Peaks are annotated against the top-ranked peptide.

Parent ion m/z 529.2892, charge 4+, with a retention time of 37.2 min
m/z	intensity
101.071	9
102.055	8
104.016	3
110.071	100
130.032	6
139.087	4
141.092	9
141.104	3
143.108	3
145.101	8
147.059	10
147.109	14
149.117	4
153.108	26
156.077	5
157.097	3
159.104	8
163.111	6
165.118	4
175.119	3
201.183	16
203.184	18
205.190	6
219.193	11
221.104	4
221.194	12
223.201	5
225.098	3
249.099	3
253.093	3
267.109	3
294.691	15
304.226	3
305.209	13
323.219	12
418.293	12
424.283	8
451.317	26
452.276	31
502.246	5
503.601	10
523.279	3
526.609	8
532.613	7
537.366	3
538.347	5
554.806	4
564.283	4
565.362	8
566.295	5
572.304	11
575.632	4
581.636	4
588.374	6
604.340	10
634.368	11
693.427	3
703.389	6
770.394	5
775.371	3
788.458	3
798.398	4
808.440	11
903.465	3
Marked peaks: 451.32 y1, 538.35 y2, 554.81 y7(2+), 604.34 y8(2+), 798.40 y11(2+), 532.61 y11(3+), 566.30 y12(3+), 418.29 b1, 634.37 b3
Best hit: [+304.2054]-LTDC[+71.0371]VVMRDPASK[+304.2054] (prob. 40%) / none of these (prob. 60%)
Measured neutral mass: 2113.128 Da

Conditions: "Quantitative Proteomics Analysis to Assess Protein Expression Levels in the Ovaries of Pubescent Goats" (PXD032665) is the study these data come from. Biological source: Capra hircus. Sample conditions: strain: Anhui white goat; material: ovary; itraq mix: prepubertal and pubertal ovaries. For digestion, trypsin was used. The instrument was Q Exactive HF.